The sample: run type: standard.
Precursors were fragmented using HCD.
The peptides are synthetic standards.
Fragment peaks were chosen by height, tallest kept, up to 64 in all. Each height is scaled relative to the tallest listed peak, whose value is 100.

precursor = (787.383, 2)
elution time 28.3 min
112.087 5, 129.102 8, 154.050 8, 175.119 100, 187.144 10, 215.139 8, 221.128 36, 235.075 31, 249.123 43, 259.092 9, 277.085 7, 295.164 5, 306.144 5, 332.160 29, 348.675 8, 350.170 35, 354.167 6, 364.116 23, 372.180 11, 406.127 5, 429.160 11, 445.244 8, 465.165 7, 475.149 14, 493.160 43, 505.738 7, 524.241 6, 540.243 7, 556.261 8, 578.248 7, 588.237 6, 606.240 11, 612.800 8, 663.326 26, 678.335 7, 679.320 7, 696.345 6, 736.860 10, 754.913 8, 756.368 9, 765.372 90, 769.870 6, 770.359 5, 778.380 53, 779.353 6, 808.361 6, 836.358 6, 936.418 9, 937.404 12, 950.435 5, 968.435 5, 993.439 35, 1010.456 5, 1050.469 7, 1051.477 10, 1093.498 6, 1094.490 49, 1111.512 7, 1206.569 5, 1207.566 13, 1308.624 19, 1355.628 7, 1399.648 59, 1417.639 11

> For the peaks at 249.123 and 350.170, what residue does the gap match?
The distance between the peaks is 101.047, which fits the residue mass of threonine (T), 101.048.

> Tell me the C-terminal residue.
Arginine [R].

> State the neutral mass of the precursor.
Evaluating 2 × (m/z − 1.00728) gives 1572.751 Da.

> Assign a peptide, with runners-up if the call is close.
TFTITGGAERYSDR
Certainty: very strong, 99%
Alternative assignments: -

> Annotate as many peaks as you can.
175.119 is y1; 1399.648 is b13; 778.380 is p-H2O²⁺; 1094.490 is y10-NH3; 249.123 is b2; 221.128 is a2; 993.439 is y9-NH3; 350.170 is b3; 332.160 is b3-H2O; 663.326 is y12²⁺; 1308.624 is y12-NH3; 1207.566 is y11-NH3; 187.144 is TI-CO internal; 736.860 is y13²⁺; 936.418 is y8-NH3; 612.800 is y11²⁺; 445.244 is b4-H2O; 556.261 is y10²⁺; 215.139 is TI internal; 540.243 is y4; 505.738 is y9²⁺; 1111.512 is y10; 679.320 is y5-NH3; 1093.498 is y10-H2O; 696.345 is y5; 808.361 is y6-NH3; 112.087 is R-NH3 immonium; 1010.456 is y9

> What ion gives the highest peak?
m/z 175.119 is labelled y1, which refers to the last residue (R), charge 1+.

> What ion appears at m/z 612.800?
m/z 612.800 is y11²⁺: the last 11 residues (ITGGAERYSDR), charge 2+.